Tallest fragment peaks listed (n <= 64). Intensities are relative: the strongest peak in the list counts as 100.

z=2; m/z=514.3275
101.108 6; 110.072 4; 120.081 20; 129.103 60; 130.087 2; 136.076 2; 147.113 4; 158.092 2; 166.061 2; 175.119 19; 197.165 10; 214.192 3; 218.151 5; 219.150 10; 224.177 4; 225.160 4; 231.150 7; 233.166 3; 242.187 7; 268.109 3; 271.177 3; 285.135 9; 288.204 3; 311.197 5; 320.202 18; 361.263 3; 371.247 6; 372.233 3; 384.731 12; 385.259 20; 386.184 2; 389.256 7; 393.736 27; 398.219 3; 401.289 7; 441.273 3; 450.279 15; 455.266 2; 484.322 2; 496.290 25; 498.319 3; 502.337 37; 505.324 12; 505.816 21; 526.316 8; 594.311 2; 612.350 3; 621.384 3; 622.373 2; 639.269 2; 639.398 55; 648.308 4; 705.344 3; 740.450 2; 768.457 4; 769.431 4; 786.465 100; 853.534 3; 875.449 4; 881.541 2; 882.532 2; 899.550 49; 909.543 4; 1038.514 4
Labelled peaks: {"101.108": "a1", "110.072": "Imm-H", "120.081": "Imm-F", "158.092": "y1-NH3", "175.119": "y1", "214.192": "a2", "224.177": "b2-H2O", "225.160": "b2-NH3", "242.187": "b2", "271.177": "y2-NH3", "285.135": "FH internal", "288.204": "y2", "311.197": "y5-H2O++", "320.202": "y5++", "361.263": "a3", "371.247": "b3-H2O", "372.233": "b3-NH3", "384.731": "y6-H2O++", "386.184": "FHT internal", "389.256": "b3", "393.736": "y6++", "398.219": "LFH internal", "401.289": "y3", "441.273": "y7-H2O++", "450.279": "y7++", "484.322": "y4-H2O", "498.319": "a4", "502.337": "y4", "505.324": "parent-H2O++", "505.816": "parent-NH3++", "526.316": "b4", "621.384": "y5-H2O", "622.373": "y5-NH3", "639.398": "y5", "740.450": "b6", "768.457": "y6-H2O", "769.431": "y6-NH3", "786.465": "y6", "853.534": "b7", "881.541": "y7-H2O", "899.550": "y7"}
Rank 1: KLFHTLLR
Estimated confidence: 99%
Molecular formula: C49H82N14O10
Backbone bonds with an ion: 7 of 7
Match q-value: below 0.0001
Protein match: Iron-sulfur cluster-binding protein (DVU_3033, Q726S3)
Position in protein: 411-418
Species: Nitratidesulfovibrio vulgaris
Measured neutral mass: 1026.640 Da
Order not shown by the fragments: none

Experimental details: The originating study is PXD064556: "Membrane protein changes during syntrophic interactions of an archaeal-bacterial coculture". Species in the dataset: Nitratidesulfovibrio vulgaris str. Hildenborough and Methanococcus maripaludis S2. Sample conditions: material: whole cells; medium: CCMA medium, anaerobic, 37 °C; time: stationary phase. Proteolysis was carried out with trypsin. Instrument: Orbitrap Exploris 480, HCD.